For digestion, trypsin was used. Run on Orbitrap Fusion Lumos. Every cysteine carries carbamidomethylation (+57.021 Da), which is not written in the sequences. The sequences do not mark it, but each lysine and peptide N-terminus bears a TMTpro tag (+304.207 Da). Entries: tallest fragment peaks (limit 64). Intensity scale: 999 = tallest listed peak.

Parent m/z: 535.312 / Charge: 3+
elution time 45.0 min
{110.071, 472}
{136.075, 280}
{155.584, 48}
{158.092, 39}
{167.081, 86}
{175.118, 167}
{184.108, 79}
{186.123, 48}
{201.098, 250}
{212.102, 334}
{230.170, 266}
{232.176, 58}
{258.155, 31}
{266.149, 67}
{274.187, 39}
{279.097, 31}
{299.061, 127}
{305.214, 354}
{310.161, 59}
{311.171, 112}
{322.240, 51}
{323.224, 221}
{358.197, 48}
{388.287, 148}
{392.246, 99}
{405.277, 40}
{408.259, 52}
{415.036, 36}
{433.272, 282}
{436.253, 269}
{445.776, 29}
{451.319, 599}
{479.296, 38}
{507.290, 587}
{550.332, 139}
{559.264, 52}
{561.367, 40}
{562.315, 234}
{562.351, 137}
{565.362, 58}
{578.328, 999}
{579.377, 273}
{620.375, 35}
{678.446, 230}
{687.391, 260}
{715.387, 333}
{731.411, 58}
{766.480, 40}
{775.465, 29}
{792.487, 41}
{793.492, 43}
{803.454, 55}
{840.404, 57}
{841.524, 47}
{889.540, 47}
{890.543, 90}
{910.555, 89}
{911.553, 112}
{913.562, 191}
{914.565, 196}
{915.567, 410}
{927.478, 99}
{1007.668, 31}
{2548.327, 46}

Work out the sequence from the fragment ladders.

Neutral precursor mass: 1602.914 Da, from m/z 535.312 at charge 3+.

y ions, from the C-terminus, starting at water plus a proton (19.018):
y1 451.319: +432.301 = K(+304.21)
y2 579.377: +128.058 = Q
y3 678.446: +99.069 = V
y4 792.487: +114.041 = N
y5 889.540: +97.053 = P
Beyond the last y ion, up to the whole peptide (MH+): 714.38 = an unassigned stretch

b series, read from the N-terminus, beginning at a proton (1.007):
b1 436.253: +435.246 = M with the terminal +304.21
b2 507.290: +71.037 = A
b3 578.328: +71.038 = A
b4 715.387: +137.059 = H

The matching sequence is MAAHPNVQK, which has a calculated mass of 1602.916 Da.

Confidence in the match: 0.99
Identified fragments:
y1 451.319
y2 579.377
y3 678.446
y4 792.487
y5 889.540
b1 436.253
b2 507.290
b3 578.328
b4 715.387
b4^2 358.197
y2-18 561.367
y2-17 562.351
y4-17 775.465
a1 408.259
a2 479.296
a3 550.332
a4 687.391
int. PN-28 184.108
int. PN 212.102
int. PNV 311.171
imm. H 110.071
tag ion 305.214